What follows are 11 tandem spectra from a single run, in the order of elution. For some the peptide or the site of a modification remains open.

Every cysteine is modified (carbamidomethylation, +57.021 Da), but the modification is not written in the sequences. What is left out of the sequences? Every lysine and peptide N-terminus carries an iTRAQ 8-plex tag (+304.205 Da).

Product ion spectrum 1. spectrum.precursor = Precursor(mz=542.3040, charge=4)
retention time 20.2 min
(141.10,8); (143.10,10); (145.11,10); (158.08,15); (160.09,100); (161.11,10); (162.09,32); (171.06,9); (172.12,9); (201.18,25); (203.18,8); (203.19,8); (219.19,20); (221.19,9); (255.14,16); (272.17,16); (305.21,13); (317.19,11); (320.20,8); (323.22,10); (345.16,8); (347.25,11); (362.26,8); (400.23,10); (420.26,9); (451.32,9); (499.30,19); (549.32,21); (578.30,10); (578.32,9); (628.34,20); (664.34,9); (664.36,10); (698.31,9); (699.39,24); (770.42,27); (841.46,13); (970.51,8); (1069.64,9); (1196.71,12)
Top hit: GTDSKVEAAAEVQPR (99%)
Fragment annotation: [(272.17, "y2+"), (400.23, "y3+"), (499.30, "y4+"), (628.34, "y5+"), (699.39, "y6+"), (770.42, "y7+"), (841.46, "y8+"), (970.51, "y9+"), (578.32, "b3+"), (549.32, "b5++"), (1196.71, "b6+"), (255.14, "y2-NH3+")]

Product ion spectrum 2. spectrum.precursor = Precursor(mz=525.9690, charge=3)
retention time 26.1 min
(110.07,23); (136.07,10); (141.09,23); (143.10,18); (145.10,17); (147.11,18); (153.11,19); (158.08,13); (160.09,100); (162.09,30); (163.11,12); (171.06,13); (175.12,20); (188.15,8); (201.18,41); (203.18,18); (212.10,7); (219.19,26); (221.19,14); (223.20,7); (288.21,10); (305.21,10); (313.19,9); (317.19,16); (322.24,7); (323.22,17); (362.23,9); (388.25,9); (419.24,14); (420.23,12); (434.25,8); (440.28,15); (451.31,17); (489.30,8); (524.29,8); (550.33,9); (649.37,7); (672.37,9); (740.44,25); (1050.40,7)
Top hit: NNRFPNLQLR (90%)
Fragment annotation: [(175.12, "y1+"), (288.21, "y2+"), (740.44, "y6+"), (524.29, "b6++"), (672.37, "b3-NH3+"), (305.21, "tag ion")]

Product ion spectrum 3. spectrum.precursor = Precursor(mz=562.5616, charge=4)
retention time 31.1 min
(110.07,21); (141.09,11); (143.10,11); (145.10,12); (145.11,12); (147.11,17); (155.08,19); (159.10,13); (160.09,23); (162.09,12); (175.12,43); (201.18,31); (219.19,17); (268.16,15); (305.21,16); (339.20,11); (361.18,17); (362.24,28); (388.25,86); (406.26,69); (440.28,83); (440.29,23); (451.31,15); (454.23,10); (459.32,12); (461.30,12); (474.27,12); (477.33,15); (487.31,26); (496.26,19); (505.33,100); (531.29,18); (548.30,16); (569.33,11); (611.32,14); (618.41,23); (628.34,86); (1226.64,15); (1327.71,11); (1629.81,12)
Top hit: TRLGSASEFRDSQGK (60%)
Fragment annotation: [(451.31, "y1+"), (406.26, "b1+")]

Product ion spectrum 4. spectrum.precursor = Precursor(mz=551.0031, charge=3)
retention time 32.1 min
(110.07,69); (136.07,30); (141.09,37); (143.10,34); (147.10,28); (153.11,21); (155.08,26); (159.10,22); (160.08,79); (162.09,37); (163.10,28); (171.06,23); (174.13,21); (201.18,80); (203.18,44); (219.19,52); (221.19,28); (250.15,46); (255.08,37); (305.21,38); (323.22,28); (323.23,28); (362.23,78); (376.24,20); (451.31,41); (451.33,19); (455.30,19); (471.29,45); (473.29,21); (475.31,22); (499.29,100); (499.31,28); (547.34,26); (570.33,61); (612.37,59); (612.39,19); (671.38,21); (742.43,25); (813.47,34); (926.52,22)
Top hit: GHLLLAATPGLAGR (99%)
Fragment annotation: [(473.29, "y5+"), (570.33, "y6+"), (671.38, "y7+"), (742.43, "y8+"), (813.47, "y9+"), (362.23, "b1+"), (499.29, "b2+"), (250.15, "b2++"), (612.37, "b3+"), (455.30, "b6++"), (471.29, "a2+"), (110.07, "immonium H")]

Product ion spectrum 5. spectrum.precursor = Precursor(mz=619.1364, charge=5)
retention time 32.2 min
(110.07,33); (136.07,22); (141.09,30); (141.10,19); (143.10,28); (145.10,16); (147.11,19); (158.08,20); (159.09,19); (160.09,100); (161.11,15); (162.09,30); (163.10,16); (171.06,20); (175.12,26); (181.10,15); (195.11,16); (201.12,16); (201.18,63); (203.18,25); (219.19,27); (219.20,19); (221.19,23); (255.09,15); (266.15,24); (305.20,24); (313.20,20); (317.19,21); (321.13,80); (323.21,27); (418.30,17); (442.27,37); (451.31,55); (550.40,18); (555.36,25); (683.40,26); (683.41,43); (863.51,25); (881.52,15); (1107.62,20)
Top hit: HLQPTPEPQSPTEPPAWGSSIVK (90%)
Fragment annotation: [(451.31, "y1+"), (550.40, "y2+"), (442.27, "b1+"), (555.36, "b2+"), (683.41, "b3+"), (881.52, "b5+"), (1107.62, "b7+"), (863.51, "b5-H2O+"), (266.15, "internal PPA"), (110.07, "immonium H")]

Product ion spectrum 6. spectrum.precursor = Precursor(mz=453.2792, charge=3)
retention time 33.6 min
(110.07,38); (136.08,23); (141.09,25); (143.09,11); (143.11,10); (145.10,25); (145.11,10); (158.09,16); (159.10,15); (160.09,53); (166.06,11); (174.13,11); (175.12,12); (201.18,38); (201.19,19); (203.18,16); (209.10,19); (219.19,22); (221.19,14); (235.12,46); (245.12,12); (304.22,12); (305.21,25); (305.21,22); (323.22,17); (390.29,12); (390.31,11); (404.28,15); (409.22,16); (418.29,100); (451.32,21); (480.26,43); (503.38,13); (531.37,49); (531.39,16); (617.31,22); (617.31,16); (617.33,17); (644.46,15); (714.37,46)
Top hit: LLLPHAFSR (99%)
Fragment annotation: [(409.22, "y3+"), (480.26, "y4+"), (617.31, "y5+"), (714.37, "y6+"), (418.29, "b1+"), (531.37, "b2+"), (644.46, "b3+"), (158.09, "y1-NH3+"), (245.12, "y2-NH3+"), (503.38, "a2+"), (110.07, "immonium H"), (305.21, "tag ion")]

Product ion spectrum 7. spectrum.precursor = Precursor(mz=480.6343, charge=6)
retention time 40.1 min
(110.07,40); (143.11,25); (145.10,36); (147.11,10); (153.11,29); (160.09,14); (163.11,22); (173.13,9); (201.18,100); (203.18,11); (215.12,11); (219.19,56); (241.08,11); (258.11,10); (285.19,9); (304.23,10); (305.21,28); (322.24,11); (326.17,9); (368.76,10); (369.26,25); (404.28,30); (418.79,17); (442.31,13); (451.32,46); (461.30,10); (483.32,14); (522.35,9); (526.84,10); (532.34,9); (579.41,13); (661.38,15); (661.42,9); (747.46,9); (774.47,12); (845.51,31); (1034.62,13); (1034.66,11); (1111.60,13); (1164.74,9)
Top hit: KVESLQEEIAFLKK (90%)
Fragment annotation: [(451.32, "y1+"), (442.31, "y2++"), (369.26, "b1++"), (418.79, "b2++"), (483.32, "b3++"), (526.84, "b4++"), (305.21, "tag ion")]

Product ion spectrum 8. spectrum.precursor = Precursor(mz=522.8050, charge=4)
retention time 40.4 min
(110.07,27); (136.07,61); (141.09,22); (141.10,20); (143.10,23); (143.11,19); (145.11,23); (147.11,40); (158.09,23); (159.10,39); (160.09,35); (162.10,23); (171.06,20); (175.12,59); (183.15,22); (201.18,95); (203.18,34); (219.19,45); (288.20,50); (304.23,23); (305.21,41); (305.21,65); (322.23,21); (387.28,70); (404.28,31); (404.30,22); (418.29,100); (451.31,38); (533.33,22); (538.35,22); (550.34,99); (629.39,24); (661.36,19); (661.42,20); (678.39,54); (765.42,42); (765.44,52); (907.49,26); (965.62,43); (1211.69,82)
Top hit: VFKTDMELEVLR (90%)
Fragment annotation: [(175.12, "y1+"), (288.20, "y2+"), (387.28, "y3+"), (629.39, "y5+"), (404.28, "b1+"), (533.33, "b2-H2O+"), (965.62, "b3-H2O+"), (305.21, "tag ion")]

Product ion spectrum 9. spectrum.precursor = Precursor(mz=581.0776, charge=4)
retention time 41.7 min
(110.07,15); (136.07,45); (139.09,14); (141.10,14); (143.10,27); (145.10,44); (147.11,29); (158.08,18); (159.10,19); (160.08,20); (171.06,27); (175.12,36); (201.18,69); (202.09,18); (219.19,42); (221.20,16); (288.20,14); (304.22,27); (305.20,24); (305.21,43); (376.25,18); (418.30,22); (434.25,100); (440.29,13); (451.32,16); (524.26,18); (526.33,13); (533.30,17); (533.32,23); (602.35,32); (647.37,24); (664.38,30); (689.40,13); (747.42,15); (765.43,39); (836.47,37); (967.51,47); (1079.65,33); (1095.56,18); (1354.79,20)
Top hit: EVNKFQMAYSNLLR (99%)
Fragment annotation: [(175.12, "y1+"), (288.20, "y2+"), (602.35, "y5+"), (765.43, "y6+"), (836.47, "y7+"), (967.51, "y8+"), (1095.56, "y9+"), (434.25, "b1+"), (533.32, "b2+"), (647.37, "b3+"), (1079.65, "b4+"), (1354.79, "b6+"), (747.42, "y6-H2O+"), (136.07, "immonium Y"), (305.21, "tag ion")]

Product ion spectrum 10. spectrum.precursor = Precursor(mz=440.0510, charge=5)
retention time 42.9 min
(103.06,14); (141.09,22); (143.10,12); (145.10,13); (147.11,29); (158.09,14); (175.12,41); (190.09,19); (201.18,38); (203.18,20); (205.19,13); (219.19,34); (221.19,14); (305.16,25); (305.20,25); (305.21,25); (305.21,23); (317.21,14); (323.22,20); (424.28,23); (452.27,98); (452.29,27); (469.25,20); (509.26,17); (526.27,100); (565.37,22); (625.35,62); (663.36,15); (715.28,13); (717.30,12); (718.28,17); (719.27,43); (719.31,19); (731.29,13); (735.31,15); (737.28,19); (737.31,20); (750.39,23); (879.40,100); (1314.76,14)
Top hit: FISDKDASVVGFFR (99%)
Fragment annotation: [(175.12, "y1+"), (469.25, "y3+"), (526.27, "y4+"), (625.35, "y5+"), (452.27, "b1+"), (565.37, "b2+"), (1314.76, "b6+"), (158.09, "y1-NH3+"), (305.16, "y2-NH3+"), (509.26, "y4-NH3+"), (424.28, "a1+"), (663.36, "internal DKD"), (750.39, "internal SDKD"), (305.21, "tag ion")]

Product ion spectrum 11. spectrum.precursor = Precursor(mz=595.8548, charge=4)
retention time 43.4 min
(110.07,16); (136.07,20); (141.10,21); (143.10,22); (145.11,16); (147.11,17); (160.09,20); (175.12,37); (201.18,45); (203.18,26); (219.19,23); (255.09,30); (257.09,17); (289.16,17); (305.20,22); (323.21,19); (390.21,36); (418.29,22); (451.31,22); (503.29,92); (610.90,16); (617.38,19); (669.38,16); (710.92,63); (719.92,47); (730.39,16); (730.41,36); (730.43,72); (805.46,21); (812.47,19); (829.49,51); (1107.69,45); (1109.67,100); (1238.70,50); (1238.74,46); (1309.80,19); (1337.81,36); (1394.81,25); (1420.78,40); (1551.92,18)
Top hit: TKGVDEVTIVNILTNR (99%)
Fragment annotation: [(175.12, "y1+"), (289.16, "y2+"), (390.21, "y3+"), (503.29, "y4+"), (730.43, "y6+"), (829.49, "y7+"), (1109.67, "b5+"), (1238.74, "b6+"), (1337.81, "b7+"), (719.92, "b8++"), (1551.92, "b9+"), (812.47, "y7-NH3+"), (710.92, "b8-H2O++"), (1309.80, "a7+")]

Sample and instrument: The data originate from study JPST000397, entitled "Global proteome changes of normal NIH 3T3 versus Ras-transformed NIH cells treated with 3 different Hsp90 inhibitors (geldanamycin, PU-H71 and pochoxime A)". Organism: Mus musculus. Sample conditions: material: cultured fibroblast cells; time: 24 h treatment; medium: DMEM with 10% fetal bovine serum; mixed in run: normal NIH-3T3 and Ras-transformed NIH-3T3 cells treated with vehicle (DMSO), geldanamycin, PU-H71 or pochoxime A. Proteolysis was carried out with trypsin. Spectrometer: TripleTOF 5600.